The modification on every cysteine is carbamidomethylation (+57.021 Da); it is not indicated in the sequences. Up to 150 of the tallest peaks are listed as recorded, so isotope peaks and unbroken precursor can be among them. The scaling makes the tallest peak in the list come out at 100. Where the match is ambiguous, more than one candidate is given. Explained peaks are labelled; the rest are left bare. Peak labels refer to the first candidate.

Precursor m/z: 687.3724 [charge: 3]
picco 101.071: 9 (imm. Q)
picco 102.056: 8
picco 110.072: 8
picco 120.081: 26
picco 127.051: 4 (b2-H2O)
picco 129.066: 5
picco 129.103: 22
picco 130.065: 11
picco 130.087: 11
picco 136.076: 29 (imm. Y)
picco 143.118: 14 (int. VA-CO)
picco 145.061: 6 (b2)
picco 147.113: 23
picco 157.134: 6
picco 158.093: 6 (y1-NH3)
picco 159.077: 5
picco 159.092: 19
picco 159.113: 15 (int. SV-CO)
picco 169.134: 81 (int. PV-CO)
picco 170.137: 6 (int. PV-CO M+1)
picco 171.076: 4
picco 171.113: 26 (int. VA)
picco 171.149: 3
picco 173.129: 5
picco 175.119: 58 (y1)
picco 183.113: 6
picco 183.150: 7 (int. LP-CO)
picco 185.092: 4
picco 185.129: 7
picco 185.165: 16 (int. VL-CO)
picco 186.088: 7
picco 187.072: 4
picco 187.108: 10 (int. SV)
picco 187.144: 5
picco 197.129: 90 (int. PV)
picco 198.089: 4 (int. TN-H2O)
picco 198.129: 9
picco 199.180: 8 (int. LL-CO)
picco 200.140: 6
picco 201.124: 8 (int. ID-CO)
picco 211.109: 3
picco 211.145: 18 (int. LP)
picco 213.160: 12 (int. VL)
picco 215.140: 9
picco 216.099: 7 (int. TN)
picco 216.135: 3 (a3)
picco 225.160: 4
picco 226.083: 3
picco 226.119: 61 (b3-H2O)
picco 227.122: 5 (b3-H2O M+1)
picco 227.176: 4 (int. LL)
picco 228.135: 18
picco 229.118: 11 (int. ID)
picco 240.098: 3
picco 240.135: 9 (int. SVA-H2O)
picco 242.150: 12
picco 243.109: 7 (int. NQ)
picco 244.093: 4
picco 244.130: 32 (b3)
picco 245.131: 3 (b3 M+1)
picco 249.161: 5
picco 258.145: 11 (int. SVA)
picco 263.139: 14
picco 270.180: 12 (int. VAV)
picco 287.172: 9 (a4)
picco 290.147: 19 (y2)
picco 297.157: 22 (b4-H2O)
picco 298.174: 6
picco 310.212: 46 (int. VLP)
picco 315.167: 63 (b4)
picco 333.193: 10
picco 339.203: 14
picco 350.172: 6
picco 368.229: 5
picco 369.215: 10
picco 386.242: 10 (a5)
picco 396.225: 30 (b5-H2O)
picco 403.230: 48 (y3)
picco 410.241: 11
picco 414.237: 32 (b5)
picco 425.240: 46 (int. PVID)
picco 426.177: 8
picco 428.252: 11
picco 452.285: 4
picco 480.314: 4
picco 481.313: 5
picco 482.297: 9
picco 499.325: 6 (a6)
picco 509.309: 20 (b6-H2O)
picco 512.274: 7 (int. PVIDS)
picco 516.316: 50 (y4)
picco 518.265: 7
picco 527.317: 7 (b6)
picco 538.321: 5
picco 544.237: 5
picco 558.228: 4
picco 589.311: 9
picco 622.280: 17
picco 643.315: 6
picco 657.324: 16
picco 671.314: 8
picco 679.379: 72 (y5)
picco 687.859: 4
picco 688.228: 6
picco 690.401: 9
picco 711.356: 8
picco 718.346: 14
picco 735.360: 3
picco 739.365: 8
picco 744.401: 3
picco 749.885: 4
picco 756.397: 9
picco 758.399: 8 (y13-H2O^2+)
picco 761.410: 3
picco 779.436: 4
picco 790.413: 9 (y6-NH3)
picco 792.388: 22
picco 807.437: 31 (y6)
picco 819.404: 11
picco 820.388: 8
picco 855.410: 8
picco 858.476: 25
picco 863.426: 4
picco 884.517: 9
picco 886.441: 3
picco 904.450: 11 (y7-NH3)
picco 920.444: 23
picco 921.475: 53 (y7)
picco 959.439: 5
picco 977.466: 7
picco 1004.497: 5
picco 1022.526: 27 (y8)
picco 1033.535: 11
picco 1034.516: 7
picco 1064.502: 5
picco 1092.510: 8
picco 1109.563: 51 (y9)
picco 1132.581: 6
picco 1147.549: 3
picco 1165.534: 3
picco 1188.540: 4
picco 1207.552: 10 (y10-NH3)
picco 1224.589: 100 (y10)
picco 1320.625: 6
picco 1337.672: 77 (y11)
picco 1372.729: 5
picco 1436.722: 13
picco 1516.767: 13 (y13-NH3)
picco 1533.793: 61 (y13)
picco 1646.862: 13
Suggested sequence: GSVAVLPVIDSTNQYLLDR (secure)
PTMs: none | Elemental formula: C91H150N24O30 | Matched intensity: 67% | Backbone bonds with an ion: 16 of 18 | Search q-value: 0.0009 | Protein: Bifunctional ligase/repressor BirA (birA, P06709) | Observed mass: 2059.095 Da | Termini: one end was not made by the enzyme | Residues whose order the peaks leave open: G1-S2, P7-V8

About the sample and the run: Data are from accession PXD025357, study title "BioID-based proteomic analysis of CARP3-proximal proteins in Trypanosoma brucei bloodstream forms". The sample comes from Trypanosoma brucei. The digest was prepared with trypsin. The instrument was Q Exactive. Multiply charged fragments may be listed at their singly charged m/z, since the data were charge-deconvoluted.